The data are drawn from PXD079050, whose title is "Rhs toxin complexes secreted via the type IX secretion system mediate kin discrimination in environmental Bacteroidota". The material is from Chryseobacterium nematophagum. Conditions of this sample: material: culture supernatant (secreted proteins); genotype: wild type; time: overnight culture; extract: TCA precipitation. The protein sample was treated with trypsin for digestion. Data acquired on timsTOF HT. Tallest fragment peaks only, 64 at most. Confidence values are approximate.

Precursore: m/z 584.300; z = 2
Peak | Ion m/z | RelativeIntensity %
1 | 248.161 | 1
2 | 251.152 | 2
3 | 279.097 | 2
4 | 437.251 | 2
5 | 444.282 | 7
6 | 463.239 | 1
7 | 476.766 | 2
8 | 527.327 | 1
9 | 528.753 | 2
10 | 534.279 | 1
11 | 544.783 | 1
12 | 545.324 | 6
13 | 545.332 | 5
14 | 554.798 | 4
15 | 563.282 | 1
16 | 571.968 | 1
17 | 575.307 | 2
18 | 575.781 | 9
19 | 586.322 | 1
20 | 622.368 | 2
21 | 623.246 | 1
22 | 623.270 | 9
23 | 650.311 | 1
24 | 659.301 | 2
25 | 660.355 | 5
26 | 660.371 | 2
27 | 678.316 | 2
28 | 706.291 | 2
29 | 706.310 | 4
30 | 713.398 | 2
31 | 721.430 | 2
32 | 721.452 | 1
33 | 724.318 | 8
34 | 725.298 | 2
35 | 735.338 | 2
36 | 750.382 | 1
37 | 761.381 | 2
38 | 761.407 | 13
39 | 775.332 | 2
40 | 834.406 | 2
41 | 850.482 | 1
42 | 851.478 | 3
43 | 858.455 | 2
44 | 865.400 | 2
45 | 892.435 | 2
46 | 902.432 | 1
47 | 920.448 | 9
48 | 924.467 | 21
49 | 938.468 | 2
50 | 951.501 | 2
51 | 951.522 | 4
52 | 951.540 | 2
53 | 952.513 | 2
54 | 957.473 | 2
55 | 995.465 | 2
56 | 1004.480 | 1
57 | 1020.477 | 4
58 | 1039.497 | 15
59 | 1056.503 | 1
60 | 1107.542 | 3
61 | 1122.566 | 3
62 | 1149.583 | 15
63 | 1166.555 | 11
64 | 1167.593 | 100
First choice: KDYTDTPVTK (prob. 0.99)
Calculated monoisotopic mass: 1166.5819 Da
Explained intensity: 64%
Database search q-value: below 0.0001
Taxon: Chryseobacterium nematophagum
Precursor neutral mass: 1166.585 Da
Ion assignments: 248.161 is y2 | 444.282 is y4 | 527.327 is y5-H2O | 545.332 is y5 | 575.781 is precursor-NH3++ | 623.270 is b5 | 660.355 is y6 | 706.310 is b6-H2O | 724.318 is b6 | 761.407 is y7 | 902.432 is b8-H2O | 920.448 is b8 | 924.467 is y8 | 1039.497 is y9 | 1167.593 is precursor